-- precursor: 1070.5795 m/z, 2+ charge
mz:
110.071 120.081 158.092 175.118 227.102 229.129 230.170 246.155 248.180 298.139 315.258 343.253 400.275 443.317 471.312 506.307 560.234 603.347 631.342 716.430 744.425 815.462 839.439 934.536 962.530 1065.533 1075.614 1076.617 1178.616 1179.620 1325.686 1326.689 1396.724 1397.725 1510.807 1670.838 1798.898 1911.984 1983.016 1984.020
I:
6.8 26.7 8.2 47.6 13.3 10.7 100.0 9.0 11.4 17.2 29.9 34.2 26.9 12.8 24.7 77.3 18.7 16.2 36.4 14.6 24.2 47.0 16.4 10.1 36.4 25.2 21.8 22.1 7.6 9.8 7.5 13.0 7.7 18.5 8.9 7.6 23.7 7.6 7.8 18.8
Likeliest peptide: (tmt)-LGAC(cam)LAFLPEAFDFIAR
Est. probability: 0.99
Modified residues: a TMT 6/10/11-plex tag on the N-terminus and carbamidomethylation on C4
Calculated monoisotopic mass: 2139.1390 Da
Mass error: +2.6 ppm
Matched intensity: 86%
Cleavages seen: 12 of 16
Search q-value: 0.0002
Protein: Deaminated glutathione amidase (Nit1, Q8VDK1)
Protein's organism: Mus musculus
Neutral mass: 2139.144 Da
Ions assigned:
- 120.081: imm F
- 158.092: y1-NH3
- 175.118: y1
- 227.102: int PE
- 229.129: y2-NH3
- 230.170: intact tag
- 246.155: y2
- 298.139: int PEA
- 315.258: a1
- 343.253: b1
- 400.275: b2
- 443.317: a3
- 471.312: b3
- 506.307: y4
- 560.234: int PEAFD
- 603.347: a4
- 631.342: b4
- 716.430: a5
- 744.425: b5
- 815.462: b6
- 839.439: y7
- 934.536: a7
- 962.530: b7
- 1065.533: y9
- 1075.614: b8
- 1076.617: b8 M+1
- 1178.616: y10
- 1179.620: y10 M+1
- 1325.686: y11
- 1396.724: y12

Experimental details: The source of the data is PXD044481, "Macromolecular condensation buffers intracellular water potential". Sample species: Mus musculus. Recorded for this sample: material: primary lung fibroblasts; tmt channels: control, hypoosmotic, hyperosmotic, low temperature, high temperature (duplicates) mixed in one run. The protease used was trypsin. Spectra from Q Exactive, fragmentation method HCD.